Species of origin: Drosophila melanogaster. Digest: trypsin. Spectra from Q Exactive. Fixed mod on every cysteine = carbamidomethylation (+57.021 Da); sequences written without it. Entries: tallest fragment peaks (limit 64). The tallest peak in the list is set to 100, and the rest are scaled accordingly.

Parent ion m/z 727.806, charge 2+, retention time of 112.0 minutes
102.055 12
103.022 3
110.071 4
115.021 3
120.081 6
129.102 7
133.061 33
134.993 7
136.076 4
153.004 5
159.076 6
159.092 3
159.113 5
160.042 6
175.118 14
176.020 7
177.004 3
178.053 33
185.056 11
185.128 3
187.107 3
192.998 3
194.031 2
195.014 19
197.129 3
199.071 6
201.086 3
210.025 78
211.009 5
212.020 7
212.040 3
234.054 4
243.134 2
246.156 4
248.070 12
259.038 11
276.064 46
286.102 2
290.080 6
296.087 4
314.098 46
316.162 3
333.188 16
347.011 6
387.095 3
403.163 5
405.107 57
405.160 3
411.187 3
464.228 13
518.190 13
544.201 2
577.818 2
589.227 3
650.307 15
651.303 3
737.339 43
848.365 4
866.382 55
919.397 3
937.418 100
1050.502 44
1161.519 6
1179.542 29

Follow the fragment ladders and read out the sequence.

From precursor m/z 727.806 and charge 2+, the neutral mass comes to 1453.597 Da.

Reading the y ions from the C-terminus, with water plus a proton (19.018) as the start:
y1 175.118: +156.100 = R
y2 246.156: +71.038 = A
y3 333.188: +87.032 = S
y4 464.228: +131.040 = M
y5 650.307: +186.079 = W
y6 737.339: +87.032 = S
y7 866.382: +129.043 = E
y8 937.418: +71.036 = A
y9 1050.502: +113.084 = L/I
y10 1179.542: +129.040 = E
From the last y ion to the whole peptide (MH+): 275.06 = a gap consistent with C(+57.02) + D

In the b series, reading runs from the N-terminus and begins at a proton (1.007):
b2 276.064: +275.057 = a gap consistent with C(+57.02) + D
b3 405.107: +129.043 = E
b4 518.190: +113.083 = L/I
b5 589.227: +71.037 = A

Together the steps give [275.057]ELAESWMSAR, with each open stretch written as its mass. I and L are not distinguished.

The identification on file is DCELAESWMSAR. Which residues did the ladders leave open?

Gap 275.057 -> DC[Carbamidomethyl] (275.058)
The peptide's calculated mass is 1453.597 Da.

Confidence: very high
Marked peaks:
102.055 imm. E
159.076 int. SA
159.092 imm. W
175.118 y1
185.128 int. LA
201.086 int. AE
243.134 int. EL
246.156 y2
248.070 a2
276.064 b2
290.080 int. CE
316.162 y3-NH3
333.188 y3
387.095 b3-H2O
403.163 int. CEL
405.107 b3
405.160 int. SWM
464.228 y4
518.190 b4
589.227 b5
650.307 y5
737.339 y6
848.365 y7-H2O
866.382 y7
937.418 y8
1050.502 y9
1179.542 y10